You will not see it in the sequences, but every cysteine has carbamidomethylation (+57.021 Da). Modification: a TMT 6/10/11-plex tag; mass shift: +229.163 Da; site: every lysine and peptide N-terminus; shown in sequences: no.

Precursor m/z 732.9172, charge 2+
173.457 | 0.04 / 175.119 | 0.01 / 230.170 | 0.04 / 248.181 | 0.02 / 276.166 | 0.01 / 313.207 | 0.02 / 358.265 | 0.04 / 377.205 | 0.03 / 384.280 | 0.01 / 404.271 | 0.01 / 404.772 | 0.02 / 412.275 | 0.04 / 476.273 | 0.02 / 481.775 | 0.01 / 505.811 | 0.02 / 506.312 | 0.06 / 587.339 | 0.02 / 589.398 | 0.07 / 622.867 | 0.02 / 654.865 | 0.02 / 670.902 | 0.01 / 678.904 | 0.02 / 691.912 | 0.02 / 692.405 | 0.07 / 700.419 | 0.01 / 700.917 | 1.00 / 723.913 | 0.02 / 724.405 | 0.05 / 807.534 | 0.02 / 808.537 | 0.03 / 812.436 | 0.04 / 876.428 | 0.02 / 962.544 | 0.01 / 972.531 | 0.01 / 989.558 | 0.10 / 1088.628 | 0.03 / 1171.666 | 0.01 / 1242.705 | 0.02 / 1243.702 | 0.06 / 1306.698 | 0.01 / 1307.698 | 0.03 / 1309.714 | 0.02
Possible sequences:
#1 M[+15.9949]VPTSDKGR (confidence 0.99)
PTMs: oxidation on M1
Elemental formula: C56[13C]8H111N15[15N]2O19S
Monoisotopic mass: 1463.8172 Da
Error: +1.8 ppm
Matched intensity: 69%
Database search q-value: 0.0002
Protein match: Elongation factor 2 (EEF2, P13639)
Order taken from the database: P3-D6, K7-G8
Fragment matches:
p-CH4SO²⁺	700.92
y7	989.56
y3	589.40
p-NH3²⁺	724.41
b2-CH4SO	412.28
cleaved tag	230.17
b6-CH4SO	812.44
y8	1088.63
b1	377.21
b2	476.27
b6	876.43
p-H2O²⁺	723.91
y1	175.12
y7-NH3	972.53

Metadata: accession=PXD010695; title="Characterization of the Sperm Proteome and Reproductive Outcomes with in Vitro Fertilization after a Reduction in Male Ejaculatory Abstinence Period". The origin of the sample is Homo sapiens. Recorded for this sample: material: sperm from semen; clinical group: normal. For digestion, trypsin was used. Acquisition: HCD on Orbitrap Fusion.